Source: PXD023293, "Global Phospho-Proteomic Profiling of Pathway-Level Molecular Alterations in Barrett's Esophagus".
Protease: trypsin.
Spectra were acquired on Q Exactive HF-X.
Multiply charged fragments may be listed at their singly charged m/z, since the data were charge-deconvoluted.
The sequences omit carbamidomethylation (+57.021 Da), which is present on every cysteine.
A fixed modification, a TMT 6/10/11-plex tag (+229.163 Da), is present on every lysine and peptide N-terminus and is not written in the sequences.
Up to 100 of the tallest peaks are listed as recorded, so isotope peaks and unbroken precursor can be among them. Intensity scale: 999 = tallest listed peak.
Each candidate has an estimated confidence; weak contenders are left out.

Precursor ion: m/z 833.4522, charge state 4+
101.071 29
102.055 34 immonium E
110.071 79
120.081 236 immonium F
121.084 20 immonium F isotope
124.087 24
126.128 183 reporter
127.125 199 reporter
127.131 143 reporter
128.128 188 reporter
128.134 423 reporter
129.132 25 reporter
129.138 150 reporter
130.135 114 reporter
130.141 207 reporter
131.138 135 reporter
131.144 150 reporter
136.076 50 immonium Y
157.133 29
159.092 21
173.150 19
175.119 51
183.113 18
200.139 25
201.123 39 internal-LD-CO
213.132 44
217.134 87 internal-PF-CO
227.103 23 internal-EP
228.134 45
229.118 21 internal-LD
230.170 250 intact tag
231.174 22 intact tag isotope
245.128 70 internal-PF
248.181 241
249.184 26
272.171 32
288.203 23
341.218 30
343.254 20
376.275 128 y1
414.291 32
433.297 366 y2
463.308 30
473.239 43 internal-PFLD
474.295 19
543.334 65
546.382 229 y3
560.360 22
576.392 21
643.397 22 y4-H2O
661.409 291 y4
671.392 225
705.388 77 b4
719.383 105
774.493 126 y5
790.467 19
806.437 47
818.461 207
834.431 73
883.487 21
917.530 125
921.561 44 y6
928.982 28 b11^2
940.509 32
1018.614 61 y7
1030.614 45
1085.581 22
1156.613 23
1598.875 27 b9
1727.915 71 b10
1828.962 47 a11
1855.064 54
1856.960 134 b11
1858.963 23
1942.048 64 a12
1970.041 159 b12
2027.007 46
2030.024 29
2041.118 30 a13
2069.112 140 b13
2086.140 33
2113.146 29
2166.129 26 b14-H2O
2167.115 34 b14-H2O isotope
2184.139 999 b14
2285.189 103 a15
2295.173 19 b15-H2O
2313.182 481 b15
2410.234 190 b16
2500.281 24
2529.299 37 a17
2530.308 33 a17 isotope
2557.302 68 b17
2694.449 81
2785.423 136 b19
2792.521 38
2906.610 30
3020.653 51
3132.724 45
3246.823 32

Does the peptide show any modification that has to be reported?
Negative.

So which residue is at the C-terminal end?
K = lysine.

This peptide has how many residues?
The peptide has 22 residues.

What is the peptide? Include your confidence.
GFRDEPYFKEELVDEPFLDLGK
Match probability: 99%

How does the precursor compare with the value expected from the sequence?
Referenced to the computed m/z of 833.4521, the error is +0.1 ppm.

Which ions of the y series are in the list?
y1, y2, y3, y4, y5, y6 and y7.

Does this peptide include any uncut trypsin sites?
2; cleavage was missed after R3 and K9.

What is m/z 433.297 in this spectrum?
At m/z 433.297 the ion is y2, which denotes the last 2 residues (GK), charge 1+.